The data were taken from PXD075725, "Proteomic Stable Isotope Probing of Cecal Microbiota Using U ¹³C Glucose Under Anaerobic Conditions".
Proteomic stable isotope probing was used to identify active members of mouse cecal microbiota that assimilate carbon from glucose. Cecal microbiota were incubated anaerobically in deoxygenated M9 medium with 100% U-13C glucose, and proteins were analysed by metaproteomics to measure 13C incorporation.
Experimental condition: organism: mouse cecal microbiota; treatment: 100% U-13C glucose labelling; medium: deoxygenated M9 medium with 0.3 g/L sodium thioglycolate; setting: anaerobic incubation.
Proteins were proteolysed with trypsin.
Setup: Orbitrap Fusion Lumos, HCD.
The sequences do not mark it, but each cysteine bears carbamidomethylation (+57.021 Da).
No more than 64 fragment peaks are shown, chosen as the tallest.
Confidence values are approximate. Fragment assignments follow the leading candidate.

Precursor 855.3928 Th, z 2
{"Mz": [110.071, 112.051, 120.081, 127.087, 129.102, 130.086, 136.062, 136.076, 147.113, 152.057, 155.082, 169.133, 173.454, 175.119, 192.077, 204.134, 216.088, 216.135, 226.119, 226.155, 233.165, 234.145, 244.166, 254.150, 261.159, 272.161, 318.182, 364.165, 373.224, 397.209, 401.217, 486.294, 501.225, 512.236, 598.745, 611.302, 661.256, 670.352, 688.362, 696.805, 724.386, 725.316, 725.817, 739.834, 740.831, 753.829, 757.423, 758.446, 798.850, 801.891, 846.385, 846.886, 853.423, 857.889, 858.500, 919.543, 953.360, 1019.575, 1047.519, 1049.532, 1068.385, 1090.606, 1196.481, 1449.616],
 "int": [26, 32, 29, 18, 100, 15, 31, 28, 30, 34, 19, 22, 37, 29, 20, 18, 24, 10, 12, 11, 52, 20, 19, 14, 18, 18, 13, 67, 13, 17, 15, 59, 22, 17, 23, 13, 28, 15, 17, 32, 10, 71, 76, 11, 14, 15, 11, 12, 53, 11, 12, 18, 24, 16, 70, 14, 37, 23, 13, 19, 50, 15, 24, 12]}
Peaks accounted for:
147.11,y1 +K
204.13,y2 +G
364.17,y3 +C
501.23,y4 +H
661.26,y5 +C
953.36,y7 +YE
1068.39,y8 +D
1196.48,y9 +K
598.75,y9²⁺
696.81,y11²⁺ +PV
1449.62,y12 +G
725.32,y12²⁺
798.85,y13²⁺ +F
261.16,b2 +IF
318.18,b3 +G
757.42,b7
1049.53,b9 +YE
753.83,b12²⁺ +CHC
129.10,y1-H2O
130.09,y1-NH3
233.17,a2
846.39,p-H2O²⁺
846.89,p-NH3²⁺
127.09,int. GP-CO
155.08,int. GP
254.15,int. GPV
401.22,int. FGPV
110.07,immonium H
120.08,immonium F
136.08,immonium Y
725.82,y12²⁺ isotope
Call: IFGPVKDYECHCGK
Probability: 0.99
Next best: none close
Molecular formula: C75H112N20O22S2 | Calculated monoisotopic mass: 1708.7701 Da | Precursor error: +0.5 ppm | Explained intensity: 58% | Bond coverage: 11 of 13 | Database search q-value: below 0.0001 | Neutral mass: 1708.771 Da